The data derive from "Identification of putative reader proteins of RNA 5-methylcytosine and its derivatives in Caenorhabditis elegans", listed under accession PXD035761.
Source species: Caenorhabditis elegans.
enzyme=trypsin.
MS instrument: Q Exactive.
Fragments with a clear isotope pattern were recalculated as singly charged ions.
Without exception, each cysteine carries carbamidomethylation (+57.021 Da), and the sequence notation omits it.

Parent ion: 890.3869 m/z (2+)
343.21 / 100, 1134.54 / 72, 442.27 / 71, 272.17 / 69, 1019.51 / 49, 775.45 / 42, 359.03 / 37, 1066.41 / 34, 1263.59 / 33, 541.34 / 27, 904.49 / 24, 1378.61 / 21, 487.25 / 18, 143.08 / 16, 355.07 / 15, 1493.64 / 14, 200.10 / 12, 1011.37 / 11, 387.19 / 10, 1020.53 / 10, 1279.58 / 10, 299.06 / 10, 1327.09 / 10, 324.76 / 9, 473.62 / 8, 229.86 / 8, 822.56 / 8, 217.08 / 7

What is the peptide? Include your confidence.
{"AAGSDDEDDESFVVAPR": "99%"}

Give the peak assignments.
mz,ion
343.21,y3
1134.54,y10
442.27,y4
272.17,y2
1019.51,y9
775.45,y7
1263.59,y11
541.34,y5
904.49,y8
1378.61,y12
143.08,b2
1493.64,y13
200.10,b3
217.08,internal ES

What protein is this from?
DNA topoisomerase 2 top-2 (top-2, Q23670), residues 1467 to 1483.

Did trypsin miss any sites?
Zero.

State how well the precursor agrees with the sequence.
The calculated m/z comes out at 890.3870, for an error of -0.1 ppm.

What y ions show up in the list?
y2, y3, y4, y5, y7, y8, y9, y10, y11, y12 and y13.